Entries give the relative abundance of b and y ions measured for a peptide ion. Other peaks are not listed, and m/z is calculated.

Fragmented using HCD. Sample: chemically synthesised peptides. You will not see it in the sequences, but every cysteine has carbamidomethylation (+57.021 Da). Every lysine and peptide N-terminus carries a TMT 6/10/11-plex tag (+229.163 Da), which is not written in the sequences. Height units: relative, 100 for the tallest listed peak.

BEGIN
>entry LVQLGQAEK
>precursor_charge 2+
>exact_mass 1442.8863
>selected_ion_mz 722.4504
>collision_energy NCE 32
peak_mz	RelativeIntensity	assignment
343.2543	100	b1
376.2757	58	y1
442.3227	83	b2
505.3183	27	y2
570.3813	85	b3
576.3555	35	y3
683.4653	45	b4
704.4140	18	y4
740.4868	18	b5
761.4355	90	y5
868.5453	25	b6
874.5195	50	y6
939.5825	15	b7
1002.5781	48	y7
1068.6251	20	b8
1101.6465	52	y8
END

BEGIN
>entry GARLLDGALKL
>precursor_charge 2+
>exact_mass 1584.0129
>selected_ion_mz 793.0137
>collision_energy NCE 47
peak_mz	RelativeIntensity	assignment
287.1917	20	b1
358.2288	23	b2
428.2661	7	b6^2
489.3598	20	y2
514.3299	31	b3
602.4438	8	y3
627.4139	8	b4
730.5024	22	y5
740.4980	16	b5
845.5294	4	y6
855.5250	100	b6
912.5464	5	b7
958.6135	4	y7
983.5836	4	b8
1071.6975	2	y8
1096.6676	5	b9
END

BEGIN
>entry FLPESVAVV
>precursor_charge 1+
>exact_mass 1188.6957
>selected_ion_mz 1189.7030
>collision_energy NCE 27
peak_mz	RelativeIntensity	assignment
377.2386	26	b1
490.3227	100	b2
587.3754	3	b3
700.3876	21	y7
716.4180	25	b4
803.4501	30	b5
813.4716	9	y8
902.5185	63	b6
973.5556	71	b7
1072.6240	95	b8
END

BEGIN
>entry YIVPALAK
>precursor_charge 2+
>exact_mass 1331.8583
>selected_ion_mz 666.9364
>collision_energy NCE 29
peak_mz	RelativeIntensity	assignment
364.7470	1	y5^2
376.2757	9	y1
393.2336	25	b1
447.3128	8	y2
506.3176	36	b2
560.3969	4	y3
605.3860	81	b3
631.4340	3	y4
728.4868	100	y5
773.4759	3	b5
827.5552	24	y6
886.5599	5	b6
940.6393	18	y7
957.5970	4	b7
END

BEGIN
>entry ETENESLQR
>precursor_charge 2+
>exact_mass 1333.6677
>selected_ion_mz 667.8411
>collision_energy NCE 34
peak_mz	RelativeIntensity	assignment
175.1190	100	y1
359.2128	50	b1
503.2936	100	y4
832.3886	100	b5
919.4206	50	b6
END

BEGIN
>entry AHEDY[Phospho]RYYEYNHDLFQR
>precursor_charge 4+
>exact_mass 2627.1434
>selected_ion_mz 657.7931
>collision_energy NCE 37
peak_mz	RelativeIntensity	assignment
175.1190	35	y1
219.6367	4	b2^2
284.1581	3	b3^2
301.2073	19	b1
303.1775	12	y2
341.6715	8	b4^2
408.2116	38	y6^2
438.2662	16	b2
450.2459	39	y3
463.1863	2	b5^2
465.2330	6	y7^2
469.8693	4	b8^3
512.8834	13	b9^3
541.2369	11	b6^2
546.7647	5	y8^2
563.3300	87	y4
567.3088	10	b3
605.2522	4	b11^3
611.2860	2	y9^2
622.7686	5	b7^2
650.9385	9	b12^3
678.3569	100	y5
682.3358	72	b4
689.2808	26	b13^3
704.3002	12	b8^2
726.9755	2	b14^3
768.8215	41	b9^2
774.3493	2	y11^2
776.6550	4	y16^3
815.4158	19	y6
818.6845	2	b16^3
850.3532	13	b10^2
907.3746	43	b11^2
929.4588	6	y7
973.9147	2	y13^2
1033.4176	1	b13^2
1092.5221	2	y8
END

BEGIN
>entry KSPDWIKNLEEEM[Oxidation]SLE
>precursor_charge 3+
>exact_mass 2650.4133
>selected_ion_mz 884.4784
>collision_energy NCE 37
peak_mz	RelativeIntensity	assignment
148.0604	22	y1
261.1445	9	y2
294.2177	6	b1^2
337.7337	8	b2^2
386.2601	2	b3^2
443.7736	100	b4^2
536.8132	12	b5^2
587.4281	18	b1
593.3552	8	b6^2
674.4601	8	b2
771.9842	11	b7^2
829.0057	16	b8^2
885.5477	9	b9^2
886.5399	19	b4
950.0690	10	b10^2
1014.5903	11	b11^2
1072.6191	4	b5
1079.1116	10	b12^2
1152.6293	1	b13^2
1185.7032	3	b6
END

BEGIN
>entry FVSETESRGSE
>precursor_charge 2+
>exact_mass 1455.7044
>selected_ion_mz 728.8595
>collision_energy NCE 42
peak_mz	RelativeIntensity	assignment
148.0604	23	y1
235.0925	13	y2
292.1139	4	y3
377.2386	100	b1
448.2150	10	y4
476.3070	56	b2
535.2471	85	y5
563.3391	35	b3
583.3062	8	b8^2
611.8169	2	b9^2
655.3329	3	b10^2
692.3817	62	b4
765.3373	29	y7
793.4293	34	b5
922.4719	28	b6
981.4120	28	y9
1009.5040	11	b7
1080.4803	30	y10
END

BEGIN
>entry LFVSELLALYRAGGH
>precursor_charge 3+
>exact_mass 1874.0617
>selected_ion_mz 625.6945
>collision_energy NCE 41
peak_mz	RelativeIntensity	assignment
156.0768	76	y1
213.0982	7	y2
341.1568	9	y4
343.2543	36	b1
422.7249	9	y8^2
490.3227	51	b2
589.3911	40	b3
660.3212	29	y6
676.4232	40	b4
773.4053	38	y7
805.4657	100	b5
844.4424	61	y8
918.5498	34	b6
957.5265	25	y9
1031.6338	5	b7
1070.6106	5	y10
END

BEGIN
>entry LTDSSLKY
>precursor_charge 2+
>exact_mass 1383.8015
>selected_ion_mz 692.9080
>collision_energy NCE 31
peak_mz	RelativeIntensity	assignment
343.2543	46	b1
444.3019	17	b2
539.3391	24	y2
559.3289	100	b3
602.3711	78	b7^2
646.3609	11	b4
652.4232	11	y3
733.3929	16	b5
739.4551	14	y4
826.4872	82	y5
846.4770	16	b6
941.5141	16	y6
1042.5618	50	y7
END

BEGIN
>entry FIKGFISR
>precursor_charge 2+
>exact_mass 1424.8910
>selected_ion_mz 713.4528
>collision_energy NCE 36
peak_mz	RelativeIntensity	assignment
175.1190	100	y1
262.1510	18	y2
375.2350	9	y3
377.2386	54	b1
468.7950	8	y6^2
490.3227	33	b2
525.3371	10	y7^2
526.3389	51	b5^2
579.3250	37	y5
582.8809	63	b6^2
626.3969	46	b7^2
847.5806	25	b3
904.6021	12	b4
936.5828	39	y6
1049.6669	50	y7
1051.6704	26	b5
1164.7545	24	b6
END

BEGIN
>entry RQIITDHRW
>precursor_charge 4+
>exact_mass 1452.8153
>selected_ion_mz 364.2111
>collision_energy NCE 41
peak_mz	RelativeIntensity	assignment
193.6393	44	b1^2
205.0972	4	y1
249.6322	14	y3^2
257.6686	100	b2^2
314.2106	29	b3^2
361.1983	47	y2
370.7527	4	b4^2
386.2713	43	b1
478.7899	6	b6^2
498.2572	66	y3
514.3299	14	b2
613.2841	5	y4
627.4139	12	b3
714.3318	9	y5
END